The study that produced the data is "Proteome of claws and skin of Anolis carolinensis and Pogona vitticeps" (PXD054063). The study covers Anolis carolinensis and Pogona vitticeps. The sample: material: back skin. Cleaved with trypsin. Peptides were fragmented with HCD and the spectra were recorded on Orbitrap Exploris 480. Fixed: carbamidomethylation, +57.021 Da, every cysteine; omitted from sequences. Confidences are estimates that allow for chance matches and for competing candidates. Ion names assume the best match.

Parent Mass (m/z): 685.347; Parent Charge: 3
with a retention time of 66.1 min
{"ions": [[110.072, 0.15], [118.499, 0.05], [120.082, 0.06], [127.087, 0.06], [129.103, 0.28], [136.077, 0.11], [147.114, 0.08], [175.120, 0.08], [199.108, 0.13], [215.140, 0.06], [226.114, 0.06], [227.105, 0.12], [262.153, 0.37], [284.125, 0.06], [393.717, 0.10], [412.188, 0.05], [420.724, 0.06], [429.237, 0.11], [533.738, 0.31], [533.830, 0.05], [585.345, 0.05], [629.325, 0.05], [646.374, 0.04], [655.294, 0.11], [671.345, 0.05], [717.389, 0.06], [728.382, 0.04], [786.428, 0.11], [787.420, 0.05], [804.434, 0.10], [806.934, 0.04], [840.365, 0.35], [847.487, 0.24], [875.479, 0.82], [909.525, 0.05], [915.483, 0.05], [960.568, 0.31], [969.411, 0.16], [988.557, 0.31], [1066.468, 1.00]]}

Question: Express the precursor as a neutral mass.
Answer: Neutral mass = 3 × (m/z − 1.00728) = 2053.019 Da.

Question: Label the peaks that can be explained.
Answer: y1 +R 175.120 | y2 +S 262.153 | y5 +FMD 655.294 | y7 +GQ 840.365 | y8 +E 969.411 | y9 +P 1066.468 | y9++ 533.738 | b5 646.374 | b7 +AS 804.434 | b8 +A 875.479 | b9 +I 988.557 | b7-H2O 786.428 | b7-NH3 787.420 | b7-H2O++ 393.717 | b8-H2O++ 429.237 | a8 847.487 | a9 960.568 | int PE-CO 199.108 | int PE 227.105 | int PEG 284.125 | int PEGQ 412.188 | imm F 120.082 | imm Y 136.077

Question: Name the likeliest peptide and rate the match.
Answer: YRVLNASAIPEGQFMDSR
Estimated confidence: 99%
Other contenders: none close

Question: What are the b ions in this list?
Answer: b5, b7, b8 and b9.

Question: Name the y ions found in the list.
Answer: y1, y2, y5, y7, y8 and y9.

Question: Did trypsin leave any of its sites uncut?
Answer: 1 (after R2).

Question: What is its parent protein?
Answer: Myosin heavy chain 3 (myh3, A0A803TQ84, Anolis carolinensis), residues 726 to 743; it is shared, with other genes numbering 1.